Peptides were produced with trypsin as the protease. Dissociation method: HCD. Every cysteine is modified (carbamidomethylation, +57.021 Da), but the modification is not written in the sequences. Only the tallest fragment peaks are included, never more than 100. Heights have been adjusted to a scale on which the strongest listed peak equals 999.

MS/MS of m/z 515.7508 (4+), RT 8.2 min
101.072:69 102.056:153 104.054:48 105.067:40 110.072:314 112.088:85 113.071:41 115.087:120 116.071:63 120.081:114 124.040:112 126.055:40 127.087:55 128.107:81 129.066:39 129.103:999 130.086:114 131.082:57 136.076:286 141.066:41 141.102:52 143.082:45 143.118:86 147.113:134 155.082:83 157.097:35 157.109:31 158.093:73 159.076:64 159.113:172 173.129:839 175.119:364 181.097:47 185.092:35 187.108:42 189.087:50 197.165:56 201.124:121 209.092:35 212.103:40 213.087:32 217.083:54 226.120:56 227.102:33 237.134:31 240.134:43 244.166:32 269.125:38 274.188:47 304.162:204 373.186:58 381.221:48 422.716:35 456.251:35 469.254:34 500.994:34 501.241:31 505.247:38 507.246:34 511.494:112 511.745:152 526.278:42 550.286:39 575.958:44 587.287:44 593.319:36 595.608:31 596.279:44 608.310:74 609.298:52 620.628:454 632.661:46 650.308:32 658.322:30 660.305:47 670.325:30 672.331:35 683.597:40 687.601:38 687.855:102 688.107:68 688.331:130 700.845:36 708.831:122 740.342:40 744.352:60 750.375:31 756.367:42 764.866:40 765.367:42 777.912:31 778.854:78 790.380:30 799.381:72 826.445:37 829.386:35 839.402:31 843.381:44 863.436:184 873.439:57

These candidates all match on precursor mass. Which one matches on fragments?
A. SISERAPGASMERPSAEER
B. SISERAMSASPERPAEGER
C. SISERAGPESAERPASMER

A (SISERAPGASMERPSAEER). Matched ions (b and y): 11 for A, 9 for B and 7 for C.

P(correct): 99%
Peaks accounted for: 102.056 (imm. E), 104.054 (imm. M), 112.088 (imm. R-NH3), 157.109 (y_1-H2O), 158.093 (y_1-NH3), 173.129 (a_2), 175.119 (y_1), 201.124 (b_2), 226.120 (internal APG), 304.162 (y_2), 373.186 (internal SER), 422.716 (y_7 2+), 511.494 (precursor-NH3 4+), 511.745 (precursor-NH3 4+ iso1), 596.279 (y_10 2+), 620.628 (y_17 3+), 658.322 (y_18 3+), 660.305 (y_12 2+), 688.331 (y_6), 708.831 (y_13 2+), 744.352 (y_14 2+)